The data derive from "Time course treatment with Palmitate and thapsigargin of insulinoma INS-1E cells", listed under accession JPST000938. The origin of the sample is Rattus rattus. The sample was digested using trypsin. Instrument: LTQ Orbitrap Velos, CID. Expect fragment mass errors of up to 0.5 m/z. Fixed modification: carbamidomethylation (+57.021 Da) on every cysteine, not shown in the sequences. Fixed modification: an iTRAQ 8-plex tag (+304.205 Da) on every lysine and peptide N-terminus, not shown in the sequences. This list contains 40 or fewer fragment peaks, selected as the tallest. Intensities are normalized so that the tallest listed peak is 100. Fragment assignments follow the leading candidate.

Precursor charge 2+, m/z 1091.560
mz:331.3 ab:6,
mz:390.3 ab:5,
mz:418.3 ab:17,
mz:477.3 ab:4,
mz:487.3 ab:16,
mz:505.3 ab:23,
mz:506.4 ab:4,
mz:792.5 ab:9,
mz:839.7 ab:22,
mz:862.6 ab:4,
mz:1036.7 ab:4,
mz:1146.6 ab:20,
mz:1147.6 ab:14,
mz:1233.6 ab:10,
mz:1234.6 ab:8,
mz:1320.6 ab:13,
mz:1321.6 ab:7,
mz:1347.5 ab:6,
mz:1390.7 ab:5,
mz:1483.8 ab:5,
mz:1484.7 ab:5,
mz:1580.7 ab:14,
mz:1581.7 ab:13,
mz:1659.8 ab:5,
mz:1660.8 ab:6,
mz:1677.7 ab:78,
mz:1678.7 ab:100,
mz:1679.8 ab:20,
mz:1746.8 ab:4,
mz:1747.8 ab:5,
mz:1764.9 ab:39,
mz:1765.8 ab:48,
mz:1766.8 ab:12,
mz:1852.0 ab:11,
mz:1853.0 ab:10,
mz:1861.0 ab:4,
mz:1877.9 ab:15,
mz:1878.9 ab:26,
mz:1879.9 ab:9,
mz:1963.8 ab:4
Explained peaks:
331.3  y3 +VGR
792.5  y7
1146.6  y10 +PQE
1233.6  y11 +S
1320.6  y12 +S
1483.8  y13 +Y
1580.7  y14 +P
1677.7  y15 +P
839.7  y15 2+
1764.9  y16 +S
418.3  b1 +L
505.3  b2 +S
862.6  b5 +PPY
1036.7  b7 +SS
1390.7  b10 +PQE
1852.0  b14
1659.8  y15-H2O
1660.8  y15-NH3
1746.8  y16-H2O
1747.8  y16-NH3
487.3  b2-H2O
390.3  a1
477.3  a2
506.4  b2 iso1
1147.6  y10 iso1
1234.6  y11 iso1
1321.6  y12 iso1
1484.7  y13 iso1
1581.7  y14 iso1
1678.7  y15 iso1
1765.8  y16 iso1
1853.0  b14 iso1
Proposed sequence: LSPPYSSPQEFAQDVGR
Confidence in the match: 0.99
Modifications: only the fixed ones; Elemental formula: C90[13C]7H148N25[15N]O31; Calculated mass: 2181.1009 Da; Matched intensity: 85%; Bond coverage: 9 of 16; Measured neutral mass: 2181.105 Da; Order taken from the database: P8-E10, F11-D14, V15-R17